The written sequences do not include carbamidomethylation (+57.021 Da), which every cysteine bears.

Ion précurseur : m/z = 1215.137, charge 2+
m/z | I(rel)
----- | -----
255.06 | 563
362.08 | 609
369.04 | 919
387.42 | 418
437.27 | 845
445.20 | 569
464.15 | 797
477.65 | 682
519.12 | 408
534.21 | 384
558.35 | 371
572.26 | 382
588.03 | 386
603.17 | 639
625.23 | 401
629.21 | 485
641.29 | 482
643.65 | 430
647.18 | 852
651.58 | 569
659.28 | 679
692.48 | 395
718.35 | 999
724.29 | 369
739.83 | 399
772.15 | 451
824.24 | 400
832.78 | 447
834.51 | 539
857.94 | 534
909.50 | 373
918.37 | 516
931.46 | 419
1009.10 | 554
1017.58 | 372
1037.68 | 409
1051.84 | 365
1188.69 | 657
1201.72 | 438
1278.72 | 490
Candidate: EGISINCGLLALGNVISALGDQSK (confidence 90%)
Mods: only the fixed ones | Molecular formula: C103H177N29O36S | Monoisotopic mass: 2428.2632 Da | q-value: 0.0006 | Source protein: Kinesin-like protein KIF21B (Kif21b, F1M5N7) | Protein positions: 293-316 | Species: Rattus norvegicus | Order not shown by the fragments: E1-A11, G13-N14, I16-S17, G20-D21, Q22-K24
Assigned peaks: 362.08 [y3]; 369.04 [b4-18]; 534.21 [y5]; 647.18 [y6]; 651.58 [y13^2]; 718.35 [y7]; 918.37 [y9]; 1017.58 [y10]; 1188.69 [y12]

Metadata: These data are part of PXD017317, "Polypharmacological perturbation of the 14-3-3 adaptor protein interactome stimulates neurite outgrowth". Sample source (organism): Rattus norvegicus. Experimental condition: material: cortical neuron lysate; time: 7 days in vitro; extract: GST-14-3-3 epsilon pull-down. Protein digestion was performed with trypsin. These spectra were measured on Orbitrap Fusion. The fragment scans are low resolution (about ±0.5 m/z).